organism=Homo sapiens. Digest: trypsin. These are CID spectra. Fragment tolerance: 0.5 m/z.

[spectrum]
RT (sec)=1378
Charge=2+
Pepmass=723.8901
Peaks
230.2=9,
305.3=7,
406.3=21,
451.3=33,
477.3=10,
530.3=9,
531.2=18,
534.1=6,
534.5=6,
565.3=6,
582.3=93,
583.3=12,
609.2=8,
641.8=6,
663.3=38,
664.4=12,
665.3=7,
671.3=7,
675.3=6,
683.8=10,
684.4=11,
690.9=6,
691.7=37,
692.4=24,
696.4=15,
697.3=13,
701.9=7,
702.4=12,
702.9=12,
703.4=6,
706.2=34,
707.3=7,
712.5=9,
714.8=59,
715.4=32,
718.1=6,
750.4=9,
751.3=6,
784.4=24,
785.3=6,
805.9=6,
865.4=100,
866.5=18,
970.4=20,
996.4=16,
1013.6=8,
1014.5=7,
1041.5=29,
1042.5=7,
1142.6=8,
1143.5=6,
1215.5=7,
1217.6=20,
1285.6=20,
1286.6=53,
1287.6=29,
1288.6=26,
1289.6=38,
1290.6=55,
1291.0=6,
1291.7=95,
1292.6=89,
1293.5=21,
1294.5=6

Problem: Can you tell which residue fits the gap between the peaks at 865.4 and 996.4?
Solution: For a gap of 131.0, the match is methionine (M), with residue mass 131.0.

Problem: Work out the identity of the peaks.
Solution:
451.3,y1 +K(+304.21)
582.3,y2 +M
697.3,y3 +D
784.4,y4 +S
970.4,y6 +GE
1041.5,y7 +A
406.3,b1 +(+304.21)-T
477.3,b2 +A
534.5,b3 +G
663.3,b4 +E
750.4,b5 +S
865.4,b6 +D
996.4,b7 +M
565.3,y2-NH3
714.8,prec-H2O^2
583.3,y2 isotope
664.4,b4 isotope
785.3,y4 isotope
866.5,b6 isotope
1042.5,y7 isotope

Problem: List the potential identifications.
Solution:
1. (+304.21)-TAGESDMK(+304.21), 99%

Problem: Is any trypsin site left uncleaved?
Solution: It has none.

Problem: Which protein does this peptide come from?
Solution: Very long chain fatty acid elongase 5 (ELOVL5, Q9NYP7), residues 101 to 108.

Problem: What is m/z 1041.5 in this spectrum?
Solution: The ion at m/z 1041.5 is y7, corresponding to the last 7 residues (AGESDMK), charge 1+.

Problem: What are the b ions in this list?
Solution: b1, b2, b3, b4, b5, b6 and b7.